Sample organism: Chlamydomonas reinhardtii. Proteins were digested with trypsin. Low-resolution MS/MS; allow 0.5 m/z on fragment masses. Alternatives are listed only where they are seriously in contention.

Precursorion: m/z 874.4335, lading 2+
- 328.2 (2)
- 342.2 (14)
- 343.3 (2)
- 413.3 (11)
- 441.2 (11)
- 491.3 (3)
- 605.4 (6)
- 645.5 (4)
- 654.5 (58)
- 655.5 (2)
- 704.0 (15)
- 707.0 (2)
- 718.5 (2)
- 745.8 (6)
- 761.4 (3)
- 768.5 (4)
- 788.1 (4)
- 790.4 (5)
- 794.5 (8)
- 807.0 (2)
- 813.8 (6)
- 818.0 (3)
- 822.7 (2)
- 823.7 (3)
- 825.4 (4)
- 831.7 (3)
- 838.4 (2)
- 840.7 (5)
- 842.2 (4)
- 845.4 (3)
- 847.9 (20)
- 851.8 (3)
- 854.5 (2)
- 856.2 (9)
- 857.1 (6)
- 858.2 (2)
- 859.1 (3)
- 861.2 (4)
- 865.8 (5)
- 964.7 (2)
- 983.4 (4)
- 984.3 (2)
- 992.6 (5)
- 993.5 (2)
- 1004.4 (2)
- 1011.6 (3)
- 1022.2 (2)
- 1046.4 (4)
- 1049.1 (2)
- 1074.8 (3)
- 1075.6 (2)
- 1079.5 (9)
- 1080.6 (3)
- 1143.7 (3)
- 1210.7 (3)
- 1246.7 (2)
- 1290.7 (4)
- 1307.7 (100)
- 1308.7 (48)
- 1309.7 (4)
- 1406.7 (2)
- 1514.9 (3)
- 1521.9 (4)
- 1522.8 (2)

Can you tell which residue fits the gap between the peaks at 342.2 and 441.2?
Peak-to-peak difference 99.0; matches valine (V), residue mass 99.1.

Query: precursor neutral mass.
1746.852 Da, found by subtracting 1.00728 from the m/z and multiplying the difference by 2.

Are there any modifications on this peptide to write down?
Yes. What should be reported: carbamidomethylation on C9.

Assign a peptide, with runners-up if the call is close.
{"LIDVPMSNC(cam)INSGISK": "99%"}

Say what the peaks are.
b3 at 342.2, a4 at 413.3, b4 at 441.2, y5 at 491.3, y6 at 605.4, y12++ at 654.5, y13++ at 704.0, y7 at 718.5, y15++ at 818.0, y9 at 992.6, y9 M+1 at 993.5, y10 at 1079.5, y10 M+1 at 1080.6, b10 at 1143.7, y11 at 1210.7, y12-NH3 at 1290.7, y12 at 1307.7, y12 M+1 at 1308.7, y13 at 1406.7, b14 at 1514.9, y14 at 1521.9, y14 M+1 at 1522.8

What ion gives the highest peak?
Ion y12 is the peak at m/z 1307.7: the last 12 residues (PMSNCINSGISK), charge 1+.

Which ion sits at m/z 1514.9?
The identity of the m/z 1514.9 peak is b14: the first 14 residues (LIDVPMSNCINSGI), charge 1+.

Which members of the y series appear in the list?
y5, y6, y7, y9, y10, y11, y12, y13, y14 and y15.

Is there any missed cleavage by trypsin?
No missed cleavages.